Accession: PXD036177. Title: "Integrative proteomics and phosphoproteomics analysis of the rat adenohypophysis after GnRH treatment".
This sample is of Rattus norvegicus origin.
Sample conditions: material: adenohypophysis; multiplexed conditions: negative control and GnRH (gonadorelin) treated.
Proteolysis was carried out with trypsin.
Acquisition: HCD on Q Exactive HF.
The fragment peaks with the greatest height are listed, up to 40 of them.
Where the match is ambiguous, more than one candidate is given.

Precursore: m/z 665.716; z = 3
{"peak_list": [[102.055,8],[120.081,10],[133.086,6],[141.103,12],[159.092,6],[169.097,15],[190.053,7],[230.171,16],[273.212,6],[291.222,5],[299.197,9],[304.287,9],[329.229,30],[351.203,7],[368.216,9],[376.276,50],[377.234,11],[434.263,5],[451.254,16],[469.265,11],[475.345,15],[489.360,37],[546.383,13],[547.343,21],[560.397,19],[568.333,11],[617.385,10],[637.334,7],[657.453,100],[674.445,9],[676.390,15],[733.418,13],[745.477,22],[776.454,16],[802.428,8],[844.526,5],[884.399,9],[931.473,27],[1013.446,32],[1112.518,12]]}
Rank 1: (+229.16)-FGLEGC(+47.98)EVLIPALK(+229.16)
Assignment confidence: probable
Modifications: a TMT 6/10/11-plex tag on the N-terminus, trioxidation on C6 and a TMT 6/10/11-plex tag on K14
Formula: C85[13C]8H153N17[15N]2O26S
Matched intensity: 64%
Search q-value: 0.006
Protein: 2-oxoglutarate dehydrogenase complex component E1 (Ogdh, Q5XI78)
Protein positions: 278-291
Organism: Rattus norvegicus
Fragment annotation:
  376.276 y1
  489.360 y2
  560.397 y3
  657.453 y4
  329.229 y4^2
  377.234 b1
  434.263 b2
  547.343 b3
  676.390 b4
  733.418 b5
  884.399 b6
  1013.446 b7
  1112.518 b8
  141.103 int. PA-CO
  169.097 int. PA
  102.055 Imm-E
  120.081 Imm-F
  230.171 intact tag